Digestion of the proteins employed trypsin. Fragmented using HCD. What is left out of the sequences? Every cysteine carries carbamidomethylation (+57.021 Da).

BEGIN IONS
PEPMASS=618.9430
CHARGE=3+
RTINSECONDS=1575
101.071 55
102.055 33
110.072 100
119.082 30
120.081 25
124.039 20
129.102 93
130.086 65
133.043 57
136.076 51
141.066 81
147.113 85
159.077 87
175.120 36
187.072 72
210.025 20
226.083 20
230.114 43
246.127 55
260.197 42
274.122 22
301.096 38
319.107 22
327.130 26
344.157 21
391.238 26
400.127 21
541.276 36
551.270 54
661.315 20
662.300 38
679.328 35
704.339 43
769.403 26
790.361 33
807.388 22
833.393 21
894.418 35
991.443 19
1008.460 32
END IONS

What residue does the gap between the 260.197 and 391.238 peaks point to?
A gap of 131.041 fits methionine (M), residue mass 131.040.

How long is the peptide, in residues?
It has 16 residues.

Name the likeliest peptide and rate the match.
GEGTCITQNSQQCMLK
Estimated confidence: almost certain, 99%

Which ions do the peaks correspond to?
101.071 (Imm-Q), 102.055 (Imm-E), 129.102 (y1-H2O), 130.086 (y1-NH3), 133.043 (Imm-C(cam)), 147.113 (y1), 159.077 (a2), 187.072 (b2), 226.083 (b3-H2O), 230.114 (int TQ), 246.127 (int CI-CO), 260.197 (y2), 274.122 (int CI), 301.096 (int GTC-H2O), 319.107 (int GTC), 327.130 (b4-H2O), 344.157 (int TQN), 391.238 (y3), 551.270 (y4), 662.300 (y5-NH3), 679.328 (y5), 790.361 (y6-NH3), 807.388 (y6), 894.418 (y7), 991.443 (y8-NH3), 1008.460 (y8)

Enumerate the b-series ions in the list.
b2.